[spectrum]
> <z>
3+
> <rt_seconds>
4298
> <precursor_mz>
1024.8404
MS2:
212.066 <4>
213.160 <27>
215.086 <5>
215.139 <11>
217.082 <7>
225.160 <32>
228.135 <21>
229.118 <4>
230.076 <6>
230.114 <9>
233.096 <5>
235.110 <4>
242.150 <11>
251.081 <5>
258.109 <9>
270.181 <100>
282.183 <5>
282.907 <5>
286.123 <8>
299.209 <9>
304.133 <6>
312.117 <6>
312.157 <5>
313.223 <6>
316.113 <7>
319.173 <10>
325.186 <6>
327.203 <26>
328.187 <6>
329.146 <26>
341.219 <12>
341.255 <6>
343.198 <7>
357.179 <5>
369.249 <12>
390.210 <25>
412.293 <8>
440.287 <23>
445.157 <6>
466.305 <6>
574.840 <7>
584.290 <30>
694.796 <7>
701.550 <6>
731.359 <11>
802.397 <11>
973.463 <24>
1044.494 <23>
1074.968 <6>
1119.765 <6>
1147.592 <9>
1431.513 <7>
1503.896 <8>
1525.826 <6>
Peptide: GVIVAMTLQEAEDAIQDMLAGNAFGHAGSR (0.90)
PTMs: none | Theoretical neutral mass: 3071.4805 Da | Error: +6.2 ppm | Intensity explained: 65% | Bond coverage: 10 of 29 | Species: Vibrio anguillarum
Peaks accounted for: 213.16 = int. VI, 215.09 = int. MT-H2O, 215.14 = int. TL, 230.11 = int. QE-CO, 233.10 = int. MT, 242.15 = int. LQ, 258.11 = int. QE, 270.18 = b3, 286.12 = int. AMT-H2O, 304.13 = int. AMT, 316.11 = int. AED, 319.17 = y3, 325.19 = int. TLQ-H2O, 329.15 = int. QEA, 341.26 = a4, 343.20 = int. TLQ, 357.18 = y7-H2O²⁺, 369.25 = b4, 390.21 = y4, 412.29 = a5, 440.29 = b5, 445.16 = int. EAED, 584.29 = y6, 731.36 = y7, 802.40 = y8, 973.46 = y10, 1044.49 = y11

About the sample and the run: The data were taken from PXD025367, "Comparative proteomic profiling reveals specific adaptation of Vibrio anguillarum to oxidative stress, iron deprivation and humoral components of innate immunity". Material from Vibrio anguillarum was analysed. Digested with trypsin. Instrument: Q Exactive; fragmentation: HCD.